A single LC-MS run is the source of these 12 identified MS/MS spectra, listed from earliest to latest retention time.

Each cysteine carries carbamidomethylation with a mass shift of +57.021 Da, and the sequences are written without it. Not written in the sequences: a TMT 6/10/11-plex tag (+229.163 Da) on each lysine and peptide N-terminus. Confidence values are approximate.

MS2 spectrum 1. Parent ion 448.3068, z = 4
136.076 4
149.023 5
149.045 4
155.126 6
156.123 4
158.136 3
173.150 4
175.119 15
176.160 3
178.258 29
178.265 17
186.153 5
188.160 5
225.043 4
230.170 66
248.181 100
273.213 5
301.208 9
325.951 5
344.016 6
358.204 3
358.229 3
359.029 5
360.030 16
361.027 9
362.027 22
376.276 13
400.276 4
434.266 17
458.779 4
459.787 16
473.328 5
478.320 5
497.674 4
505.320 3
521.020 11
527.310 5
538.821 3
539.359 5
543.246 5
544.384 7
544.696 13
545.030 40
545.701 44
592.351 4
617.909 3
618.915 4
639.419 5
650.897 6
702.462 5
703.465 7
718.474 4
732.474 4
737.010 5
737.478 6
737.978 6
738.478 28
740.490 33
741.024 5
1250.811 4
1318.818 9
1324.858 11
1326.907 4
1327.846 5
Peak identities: 230.170 (cleaved tag); 273.213 (a1); 301.208 (b1); 376.276 (y1); 400.276 (b2); 473.328 (a3)
Peptide matches:
1) AVTKAQKK, 90%
Bonds covered: 3 of 7; Measured neutral mass: 1789.198 Da

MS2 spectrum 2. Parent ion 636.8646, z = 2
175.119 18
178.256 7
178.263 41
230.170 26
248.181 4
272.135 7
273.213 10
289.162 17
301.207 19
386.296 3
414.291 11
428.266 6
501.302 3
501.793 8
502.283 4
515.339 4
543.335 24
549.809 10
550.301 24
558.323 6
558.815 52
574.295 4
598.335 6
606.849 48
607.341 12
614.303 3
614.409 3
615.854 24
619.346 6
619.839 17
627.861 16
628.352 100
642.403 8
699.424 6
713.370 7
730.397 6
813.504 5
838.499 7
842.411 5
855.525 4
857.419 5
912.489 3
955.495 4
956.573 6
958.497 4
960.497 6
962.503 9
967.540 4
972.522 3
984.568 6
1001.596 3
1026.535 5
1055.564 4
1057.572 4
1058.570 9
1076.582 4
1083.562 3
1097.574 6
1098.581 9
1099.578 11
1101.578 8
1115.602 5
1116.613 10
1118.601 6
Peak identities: 175.119 (y1); 230.170 (cleaved tag); 272.135 (y2-17); 273.213 (a1); 289.162 (y2); 301.207 (b1); 386.296 (a2); 414.291 (b2); 428.266 (b6^2); 515.339 (a3); 543.335 (b3); 549.809 (b8^2); 614.303 (y5-17); 614.409 (a4); 627.861 (precursor-18^2); 628.352 (precursor-17^2); 642.403 (b4); 699.424 (b5); 713.370 (y6-17); 730.397 (y6); 838.499 (b6-17); 842.411 (y7-17); 855.525 (b6); 955.495 (y8-17); 956.573 (a7); 967.540 (b7-17); 972.522 (y8); 984.568 (b7)
Peptide matches:
1) AIEVGRENR, 99%
Bonds covered: 8 of 8; Measured neutral mass: 1271.715 Da

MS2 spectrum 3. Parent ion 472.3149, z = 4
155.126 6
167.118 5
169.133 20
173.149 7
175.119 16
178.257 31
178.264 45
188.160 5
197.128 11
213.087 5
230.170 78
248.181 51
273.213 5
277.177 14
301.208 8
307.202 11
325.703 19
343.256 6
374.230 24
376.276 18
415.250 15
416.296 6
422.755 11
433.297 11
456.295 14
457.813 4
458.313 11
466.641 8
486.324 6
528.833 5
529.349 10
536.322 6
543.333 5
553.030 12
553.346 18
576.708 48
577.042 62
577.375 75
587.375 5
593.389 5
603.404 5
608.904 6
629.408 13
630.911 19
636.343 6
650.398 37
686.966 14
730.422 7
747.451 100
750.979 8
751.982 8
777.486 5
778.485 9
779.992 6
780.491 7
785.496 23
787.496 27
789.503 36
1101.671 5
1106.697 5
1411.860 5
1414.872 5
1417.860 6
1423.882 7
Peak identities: 230.170 (cleaved tag); 273.213 (a1); 301.208 (b1); 376.276 (y1); 415.250 (b2); 458.313 (y7^3); 486.324 (a3); 528.833 (b7^2); 529.349 (y9^3); 686.966 (y7^2)
Peptide matches:
1) ANVGAGKKPK, 90%
Bonds covered: 5 of 9; Measured neutral mass: 1885.230 Da

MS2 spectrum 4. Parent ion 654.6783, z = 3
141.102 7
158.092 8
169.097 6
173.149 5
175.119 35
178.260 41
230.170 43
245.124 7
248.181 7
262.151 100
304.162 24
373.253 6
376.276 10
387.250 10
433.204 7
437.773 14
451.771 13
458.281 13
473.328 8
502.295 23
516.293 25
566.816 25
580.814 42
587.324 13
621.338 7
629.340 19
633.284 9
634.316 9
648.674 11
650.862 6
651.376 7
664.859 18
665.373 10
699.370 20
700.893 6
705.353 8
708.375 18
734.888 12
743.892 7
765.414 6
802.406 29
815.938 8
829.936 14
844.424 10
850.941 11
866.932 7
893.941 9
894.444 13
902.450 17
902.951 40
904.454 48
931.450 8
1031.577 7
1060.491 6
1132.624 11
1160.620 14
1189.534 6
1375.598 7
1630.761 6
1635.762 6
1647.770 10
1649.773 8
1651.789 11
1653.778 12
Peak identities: 141.102 (internal PA-28); 158.092 (y1-17); 169.097 (internal PA); 175.119 (y1); 230.170 (cleaved tag); 245.124 (y2-17); 262.151 (y2); 387.250 (b3^2); 451.771 (b4^2); 516.293 (b5^2); 580.814 (b6^2); 629.340 (b7^2); 634.316 (y6); 648.674 (precursor-18^3); 664.859 (b8^2); 699.370 (b9-18^2); 705.353 (y7); 708.375 (b9^2); 734.888 (b10-18^2); 743.892 (b10^2); 802.406 (y8); 850.941 (b12^2); 931.450 (y9); 1031.577 (b5); 1060.491 (y10); 1132.624 (a6); 1160.620 (b6); 1189.534 (y11); 1375.598 (y13)
Peptide matches:
1) KGEEEEPASAVDSR, 99%
Bonds covered: 11 of 13; Measured neutral mass: 1961.013 Da

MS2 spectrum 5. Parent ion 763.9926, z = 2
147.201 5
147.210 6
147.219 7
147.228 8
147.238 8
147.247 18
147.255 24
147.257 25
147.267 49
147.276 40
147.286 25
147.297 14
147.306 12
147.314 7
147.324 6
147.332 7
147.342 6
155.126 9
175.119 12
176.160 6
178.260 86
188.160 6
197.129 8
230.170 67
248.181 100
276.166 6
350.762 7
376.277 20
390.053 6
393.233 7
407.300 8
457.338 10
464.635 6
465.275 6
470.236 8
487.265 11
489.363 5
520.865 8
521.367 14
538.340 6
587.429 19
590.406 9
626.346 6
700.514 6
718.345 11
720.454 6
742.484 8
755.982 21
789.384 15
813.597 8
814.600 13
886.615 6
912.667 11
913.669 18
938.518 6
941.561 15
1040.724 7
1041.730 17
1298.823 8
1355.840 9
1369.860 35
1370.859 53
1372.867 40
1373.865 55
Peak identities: 175.119 (y1); 230.170 (cleaved tag); 276.166 (y2); 470.236 (y4-17); 487.265 (y4); 520.865 (b5^2); 587.429 (b1); 700.514 (b2); 813.597 (b3); 912.667 (b4); 1040.724 (b5)
Peptide matches:
1) KLIVQPNTR, 90%
Bonds covered: 7 of 8; Measured neutral mass: 1525.971 Da

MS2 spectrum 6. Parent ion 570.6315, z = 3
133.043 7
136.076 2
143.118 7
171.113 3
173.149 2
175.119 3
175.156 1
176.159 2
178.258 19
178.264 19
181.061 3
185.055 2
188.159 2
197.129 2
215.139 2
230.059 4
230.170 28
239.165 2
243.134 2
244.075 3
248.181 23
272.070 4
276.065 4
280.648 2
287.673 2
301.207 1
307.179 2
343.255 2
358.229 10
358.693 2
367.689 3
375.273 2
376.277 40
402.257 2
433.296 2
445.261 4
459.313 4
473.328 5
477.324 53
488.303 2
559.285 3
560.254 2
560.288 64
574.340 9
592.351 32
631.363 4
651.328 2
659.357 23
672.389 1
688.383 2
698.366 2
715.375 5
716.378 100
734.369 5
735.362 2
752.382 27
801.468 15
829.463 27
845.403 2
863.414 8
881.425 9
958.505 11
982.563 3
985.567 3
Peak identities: 133.043 (C(cam) immonium); 143.118 (internal GL-28); 171.113 (internal GL); 215.139 (internal LE-28); 230.170 (cleaved tag); 239.165 (y2^2); 243.134 (internal LE); 276.065 (internal CD); 287.673 (y3-18^2); 358.229 (b1); 367.689 (y4-18^2); 376.277 (y1); 445.261 (b2); 459.313 (y2-18); 477.324 (y2); 560.288 (b3); 574.340 (y3-18); 592.351 (y3); 631.363 (a4); 659.357 (b4); 688.383 (a5); 698.366 (b5-18); 716.378 (b5); 734.369 (y4-18); 735.362 (y4-17); 752.382 (y4); 801.468 (a6); 829.463 (b6); 863.414 (y5-18); 881.425 (y5); 958.505 (b7)
Peptide matches:
1) QSDVGLECDTK, 99%
Bonds covered: 10 of 10; Species: Cricetulus griseus; Measured neutral mass: 1708.873 Da

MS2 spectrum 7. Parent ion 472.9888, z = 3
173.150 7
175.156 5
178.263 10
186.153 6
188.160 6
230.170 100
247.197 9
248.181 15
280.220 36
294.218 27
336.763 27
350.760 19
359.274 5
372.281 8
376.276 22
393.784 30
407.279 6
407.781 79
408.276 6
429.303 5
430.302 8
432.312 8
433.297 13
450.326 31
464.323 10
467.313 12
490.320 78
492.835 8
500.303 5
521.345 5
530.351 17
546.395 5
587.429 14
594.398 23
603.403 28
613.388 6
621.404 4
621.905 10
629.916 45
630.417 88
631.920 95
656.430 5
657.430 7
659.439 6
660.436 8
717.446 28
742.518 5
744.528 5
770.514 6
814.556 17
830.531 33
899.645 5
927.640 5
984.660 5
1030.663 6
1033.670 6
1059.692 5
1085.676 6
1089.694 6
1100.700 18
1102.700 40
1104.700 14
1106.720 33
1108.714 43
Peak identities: 230.170 (cleaved tag); 294.218 (b1^2); 350.760 (b2^2); 376.276 (y1); 407.781 (b3^2); 433.297 (y2); 464.323 (b4^2); 467.313 (precursor-17^3); 490.320 (y3); 492.835 (b5^2); 521.345 (b6^2); 587.429 (b1); 603.403 (y4); 717.446 (y5); 814.556 (b3); 830.531 (y6); 899.645 (a4); 927.640 (b4); 984.660 (b5)
Peptide matches:
1) KLNIGGK, 95%
Bonds covered: 6 of 6; Measured neutral mass: 1415.945 Da

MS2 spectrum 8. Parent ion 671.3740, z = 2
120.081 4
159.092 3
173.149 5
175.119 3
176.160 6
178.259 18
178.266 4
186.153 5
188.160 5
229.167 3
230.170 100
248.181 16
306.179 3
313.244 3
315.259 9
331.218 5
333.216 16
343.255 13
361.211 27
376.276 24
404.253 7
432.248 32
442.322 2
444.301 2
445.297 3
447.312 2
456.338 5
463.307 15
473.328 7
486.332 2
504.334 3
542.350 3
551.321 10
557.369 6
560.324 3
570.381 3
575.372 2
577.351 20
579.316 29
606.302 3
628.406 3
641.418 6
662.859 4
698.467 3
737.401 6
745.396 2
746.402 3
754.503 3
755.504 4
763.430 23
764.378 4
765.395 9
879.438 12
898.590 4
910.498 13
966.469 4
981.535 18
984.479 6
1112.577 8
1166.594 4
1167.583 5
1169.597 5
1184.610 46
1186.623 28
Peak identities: 120.081 (F immonium); 159.092 (W immonium); 230.170 (cleaved tag); 333.216 (a1); 361.211 (b1); 376.276 (y1); 404.253 (a2); 432.248 (b2); 445.297 (y2-18); 463.307 (y2); 551.321 (a3); 560.324 (y3-17); 577.351 (y3); 579.316 (b3); 662.859 (precursor-17^2); 737.401 (a4); 746.402 (y4-17); 763.430 (y4); 765.395 (b4); 879.438 (b5); 910.498 (y5); 966.469 (b6); 981.535 (y6)
Peptide matches:
1) MAFWNSK, 99%
Bonds covered: 6 of 6; Species: Cricetulus griseus; Measured neutral mass: 1340.733 Da

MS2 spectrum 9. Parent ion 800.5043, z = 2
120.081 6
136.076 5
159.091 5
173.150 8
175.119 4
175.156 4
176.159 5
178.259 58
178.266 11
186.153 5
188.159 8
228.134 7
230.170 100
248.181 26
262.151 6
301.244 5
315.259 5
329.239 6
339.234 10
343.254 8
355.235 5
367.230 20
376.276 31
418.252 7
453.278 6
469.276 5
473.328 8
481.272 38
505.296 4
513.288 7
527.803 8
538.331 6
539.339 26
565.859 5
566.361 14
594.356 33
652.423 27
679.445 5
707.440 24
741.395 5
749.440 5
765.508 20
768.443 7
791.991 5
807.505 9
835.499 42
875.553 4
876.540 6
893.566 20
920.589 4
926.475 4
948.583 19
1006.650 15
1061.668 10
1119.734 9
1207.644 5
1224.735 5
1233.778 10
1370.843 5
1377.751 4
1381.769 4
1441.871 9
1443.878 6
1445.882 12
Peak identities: 136.076 (Y immonium); 228.134 (internal NL); 230.170 (cleaved tag); 339.234 (a1); 355.235 (internal LLQ); 367.230 (b1); 376.276 (y1); 418.252 (b5^2); 453.278 (a2); 469.276 (internal NLLQ); 481.272 (b2); 539.339 (y2); 566.361 (a3); 594.356 (b3); 652.423 (y3); 679.445 (a4); 707.440 (b4); 765.508 (y4); 791.991 (precursor-17^2); 807.505 (a5); 835.499 (b5); 876.540 (y5-17); 893.566 (y5); 920.589 (a6); 948.583 (b6); 1006.650 (y6); 1061.668 (b7); 1119.734 (y7); 1224.735 (b8); 1233.778 (y8)
Peptide matches:
1) HNLLQILYK, 99%
Bonds covered: 8 of 8; Measured neutral mass: 1598.994 Da

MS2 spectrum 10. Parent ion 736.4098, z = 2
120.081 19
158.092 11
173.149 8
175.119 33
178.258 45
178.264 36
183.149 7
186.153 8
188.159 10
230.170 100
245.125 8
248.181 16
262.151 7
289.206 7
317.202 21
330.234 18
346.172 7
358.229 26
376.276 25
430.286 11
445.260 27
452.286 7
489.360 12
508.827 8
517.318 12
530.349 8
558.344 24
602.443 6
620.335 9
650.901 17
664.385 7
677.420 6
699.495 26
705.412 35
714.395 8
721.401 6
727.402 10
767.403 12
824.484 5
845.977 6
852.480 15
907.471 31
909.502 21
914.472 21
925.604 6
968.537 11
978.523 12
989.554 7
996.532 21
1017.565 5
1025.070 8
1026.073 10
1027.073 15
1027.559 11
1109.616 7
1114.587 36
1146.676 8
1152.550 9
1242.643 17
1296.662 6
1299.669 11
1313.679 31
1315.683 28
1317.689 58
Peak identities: 120.081 (F immonium); 158.092 (y1-17); 175.119 (y1); 230.170 (cleaved tag); 245.125 (y2-17); 262.151 (y2); 330.234 (a1); 346.172 (y3-17); 358.229 (b1); 445.260 (b2); 530.349 (a3); 558.344 (b3); 620.335 (y6); 677.420 (a4); 705.412 (b4); 727.402 (precursor-18^2); 767.403 (y7); 824.484 (a5); 852.480 (b5); 909.502 (b6); 914.472 (y8); 968.537 (a7); 978.523 (b7-18); 996.532 (b7); 1027.559 (y9); 1109.616 (b8); 1114.587 (y10)
Peptide matches:
1) QSLFFGSLTSR, 99%
Bonds covered: 10 of 10; Measured neutral mass: 1470.805 Da
Probably co-isolated: SLSFQDMNLSRPLLK, 3+, precursor 736.43. Ions: 376.276 (y1); 430.286 (b2); 489.360 (y2); 517.318 (b3); 602.443 (y3); 664.385 (b4); 699.495 (y4); 907.471 (b6); 1152.550 (b8)

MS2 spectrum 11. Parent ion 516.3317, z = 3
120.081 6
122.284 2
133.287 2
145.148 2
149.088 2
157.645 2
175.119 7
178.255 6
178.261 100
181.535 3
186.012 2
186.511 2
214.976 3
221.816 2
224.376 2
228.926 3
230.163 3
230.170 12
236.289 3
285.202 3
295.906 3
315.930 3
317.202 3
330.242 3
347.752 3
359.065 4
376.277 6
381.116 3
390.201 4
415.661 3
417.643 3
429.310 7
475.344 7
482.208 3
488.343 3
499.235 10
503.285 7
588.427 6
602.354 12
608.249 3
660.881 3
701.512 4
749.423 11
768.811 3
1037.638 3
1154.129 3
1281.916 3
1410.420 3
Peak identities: 120.081 (F immonium); 230.170 (cleaved tag); 376.277 (y1); 390.201 (b1); 475.344 (y2); 503.285 (b2); 588.427 (y3); 602.354 (b3); 701.512 (y4); 749.423 (b4)
Peptide matches:
1) CLVFPLIVK, 99%
Bonds covered: 8 of 8; Species: Cricetulus griseus; Measured neutral mass: 1545.973 Da

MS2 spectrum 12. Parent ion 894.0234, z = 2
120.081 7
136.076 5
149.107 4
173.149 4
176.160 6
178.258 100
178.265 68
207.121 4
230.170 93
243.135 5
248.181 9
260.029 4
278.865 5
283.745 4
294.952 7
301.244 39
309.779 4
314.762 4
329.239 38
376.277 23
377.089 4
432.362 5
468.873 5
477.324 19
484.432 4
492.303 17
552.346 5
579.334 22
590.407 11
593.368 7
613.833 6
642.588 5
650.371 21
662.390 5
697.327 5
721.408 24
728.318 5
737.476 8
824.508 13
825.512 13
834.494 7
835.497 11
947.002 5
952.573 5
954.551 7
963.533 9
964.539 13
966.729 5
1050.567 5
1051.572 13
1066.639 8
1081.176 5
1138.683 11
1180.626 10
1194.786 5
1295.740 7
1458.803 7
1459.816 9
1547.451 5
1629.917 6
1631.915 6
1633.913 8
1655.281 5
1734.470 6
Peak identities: 120.081 (F immonium); 136.076 (Y immonium); 230.170 (cleaved tag); 301.244 (a1); 329.239 (b1); 376.277 (y1); 477.324 (y2); 492.303 (b2); 579.334 (b3); 590.407 (y3); 650.371 (b4); 721.408 (b5); 737.476 (y4); 824.508 (y5); 825.512 (y5 13C); 834.494 (b6); 963.533 (b7); 1050.567 (b8); 1066.639 (y7); 1295.740 (y10); 1458.803 (y11); 1459.816 (y11 13C)
Peptide matches:
1) VYSAALESFLTK, 99%
Bonds covered: 11 of 11; Measured neutral mass: 1786.032 Da

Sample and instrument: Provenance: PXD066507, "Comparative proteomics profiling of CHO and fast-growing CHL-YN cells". The biological source of the sample is Cricetulus griseus. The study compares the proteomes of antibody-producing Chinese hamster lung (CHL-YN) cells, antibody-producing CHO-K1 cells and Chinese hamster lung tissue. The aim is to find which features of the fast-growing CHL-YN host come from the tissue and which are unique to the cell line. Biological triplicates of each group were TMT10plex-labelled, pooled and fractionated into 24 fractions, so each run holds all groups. Experimental condition: tmt channels: CHO-K1-IgG cells, CHL-YN-IgG cells, lung tissue (triplicates); fraction: 23. For digestion, trypsin was used. The instrument was Orbitrap Fusion Lumos, and the fragmentation method was HCD.